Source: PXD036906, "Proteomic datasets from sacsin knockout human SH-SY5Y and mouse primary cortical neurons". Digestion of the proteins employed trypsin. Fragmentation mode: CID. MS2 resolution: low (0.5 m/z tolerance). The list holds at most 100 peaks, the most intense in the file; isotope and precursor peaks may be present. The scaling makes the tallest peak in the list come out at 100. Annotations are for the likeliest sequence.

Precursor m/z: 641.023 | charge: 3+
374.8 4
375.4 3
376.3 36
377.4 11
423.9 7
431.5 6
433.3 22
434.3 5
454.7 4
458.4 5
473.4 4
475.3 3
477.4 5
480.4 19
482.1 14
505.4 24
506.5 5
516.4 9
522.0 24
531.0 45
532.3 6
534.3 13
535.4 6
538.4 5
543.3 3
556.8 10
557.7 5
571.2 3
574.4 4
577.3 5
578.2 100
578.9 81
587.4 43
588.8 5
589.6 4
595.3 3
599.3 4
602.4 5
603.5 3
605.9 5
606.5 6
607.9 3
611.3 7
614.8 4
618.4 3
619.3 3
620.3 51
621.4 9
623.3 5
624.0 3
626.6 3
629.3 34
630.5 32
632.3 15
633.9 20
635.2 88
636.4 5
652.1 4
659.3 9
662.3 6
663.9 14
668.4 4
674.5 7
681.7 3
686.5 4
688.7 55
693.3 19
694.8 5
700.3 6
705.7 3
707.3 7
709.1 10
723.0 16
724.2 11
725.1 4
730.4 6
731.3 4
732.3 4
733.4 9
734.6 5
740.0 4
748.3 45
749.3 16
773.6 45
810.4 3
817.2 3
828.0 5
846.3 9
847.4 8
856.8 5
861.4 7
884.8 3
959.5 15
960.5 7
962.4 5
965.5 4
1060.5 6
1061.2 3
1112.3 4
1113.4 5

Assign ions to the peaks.
376.3  y(1) +K(+229.16)
505.4  y(2) +E
620.3  y(3) +D
748.3  y(4) +Q
482.1  y(6)++ +TL
733.4  b(5)
846.3  b(6) +I
959.5  b(7) +L
480.4  b(7)++
1060.5  b(8) +T
531.0  b(8)++
587.4  b(9)++ +L
709.1  b(11)++ +QD
773.6  b(12)++ +E
522.0  b(8)-H2O++
578.2  b(9)-H2O++
635.2  prec-H2O+++
377.4  y(1) 13C
506.5  y(2) 13C
621.4  y(3) 13C
749.3  y(4) 13C
960.5  b(7) 13C

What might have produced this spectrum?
{"(+229.16)-DSDSVILTLQDEK(+229.16)": "99%"}

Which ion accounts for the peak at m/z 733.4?
The signal at m/z 733.4 corresponds to b(5), namely the first 5 residues (DSDSV), charge 1+.

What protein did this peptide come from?
Rab9 effector protein with kelch motifs (Rabepk, Q8VCH5), residues 321 to 333.